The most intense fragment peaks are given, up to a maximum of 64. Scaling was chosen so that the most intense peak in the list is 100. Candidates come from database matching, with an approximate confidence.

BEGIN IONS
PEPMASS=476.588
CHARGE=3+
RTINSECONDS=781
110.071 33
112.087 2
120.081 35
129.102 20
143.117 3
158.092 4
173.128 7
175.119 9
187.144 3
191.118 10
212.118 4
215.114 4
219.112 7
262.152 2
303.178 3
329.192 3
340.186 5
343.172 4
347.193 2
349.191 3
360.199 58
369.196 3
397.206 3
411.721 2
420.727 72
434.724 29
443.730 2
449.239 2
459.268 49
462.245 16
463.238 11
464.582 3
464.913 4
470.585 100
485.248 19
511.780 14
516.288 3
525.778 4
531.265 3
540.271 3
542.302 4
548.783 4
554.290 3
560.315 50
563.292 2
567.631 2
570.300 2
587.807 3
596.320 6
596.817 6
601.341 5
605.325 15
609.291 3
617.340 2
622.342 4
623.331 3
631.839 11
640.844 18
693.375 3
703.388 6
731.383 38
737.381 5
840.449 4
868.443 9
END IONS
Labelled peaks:
- Imm-H, 110.071
- Imm-R-NH3, 112.087
- Imm-F, 120.081
- y1-NH3+, 158.092
- y1+, 175.119
- a2+, 191.118
- y2-NH3+, 215.114
- b2+, 219.112
- y3+, 303.178
- y7-H2O++, 340.186
- y4-NH3+, 343.172
- y7++, 349.191
- y4+, 360.199
- y9-H2O++, 397.206
- b8++, 434.724
- y5+, 459.268
- p-H2O+++, 470.585
- b9++, 485.248
- b10-H2O++, 525.778
- y11-NH3++, 540.271
- y6-H2O+, 542.302
- y11++, 548.783
- b11-H2O++, 554.290
- y6+, 560.315
- b11++, 563.292
- y12-H2O++, 596.320
- y12-NH3++, 596.817
- y12++, 605.325
- b5+, 617.340
- y13-H2O++, 631.839
- y13++, 640.844
- a7+, 703.388
- b7+, 731.383
- a8+, 840.449
- b8+, 868.443
Best hit: FAIREGGHTVGAGR (75%)
Neutral mass: 1426.742 Da

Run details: Taxonomy: Akkermansia muciniphila ATCC BAA-835. Conditions of this sample: strain: MucT (ATCC BAA-835); material: cells; medium: basal medium; treatment: vehicle control; time: 21 h. Digestion of the proteins employed trypsin. MS/MS on Orbitrap Exploris 480, fragmentation by HCD.